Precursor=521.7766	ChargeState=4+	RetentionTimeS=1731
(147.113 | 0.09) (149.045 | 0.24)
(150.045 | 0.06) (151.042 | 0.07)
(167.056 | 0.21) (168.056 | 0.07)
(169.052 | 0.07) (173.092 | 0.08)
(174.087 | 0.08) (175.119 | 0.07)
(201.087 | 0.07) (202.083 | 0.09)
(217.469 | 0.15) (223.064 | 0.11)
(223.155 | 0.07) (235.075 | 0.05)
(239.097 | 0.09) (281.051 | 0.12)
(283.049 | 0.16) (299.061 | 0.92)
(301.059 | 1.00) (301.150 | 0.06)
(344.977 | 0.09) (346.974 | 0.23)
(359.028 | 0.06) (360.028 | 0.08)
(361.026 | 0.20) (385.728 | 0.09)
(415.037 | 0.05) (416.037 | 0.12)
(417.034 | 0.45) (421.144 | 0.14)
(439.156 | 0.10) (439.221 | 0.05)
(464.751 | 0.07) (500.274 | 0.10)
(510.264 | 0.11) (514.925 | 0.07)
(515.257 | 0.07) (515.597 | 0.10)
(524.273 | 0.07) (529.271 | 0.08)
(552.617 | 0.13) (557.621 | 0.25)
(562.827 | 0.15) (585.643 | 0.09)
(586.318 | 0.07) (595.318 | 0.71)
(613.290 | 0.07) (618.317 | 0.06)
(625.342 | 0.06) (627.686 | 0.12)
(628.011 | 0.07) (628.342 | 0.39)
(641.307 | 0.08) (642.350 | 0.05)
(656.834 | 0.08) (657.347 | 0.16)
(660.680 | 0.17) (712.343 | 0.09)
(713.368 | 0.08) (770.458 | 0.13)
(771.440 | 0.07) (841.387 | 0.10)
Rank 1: NSVLTNRIEEGERPDRAK
Match probability: 0.90
Mods: none; Molecular formula: C85H146N30O31; Calculated monoisotopic mass: 2083.0770 Da; Precursor mass error: +0.1 ppm; Explained intensity: 21%; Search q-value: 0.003; Protein match: Putative helicase MOV-10 (Mov10, P23249); Residues: 265-282
Ion assignments: 147.11 [y1] | 174.09 [a2] | 202.08 [b2] | 301.15 [b3] | 464.75 [y8++] | 529.27 [y9++] | 557.62 [y14+++] | 595.32 [y15+++] | 628.34 [y16+++] | 657.35 [y17+++]

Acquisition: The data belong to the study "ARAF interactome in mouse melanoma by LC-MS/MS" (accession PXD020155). Species of origin: Mus musculus. The proteins had been digested by trypsin. Spectra were acquired by HCD fragmentation; the instrument was Q Exactive HF-X.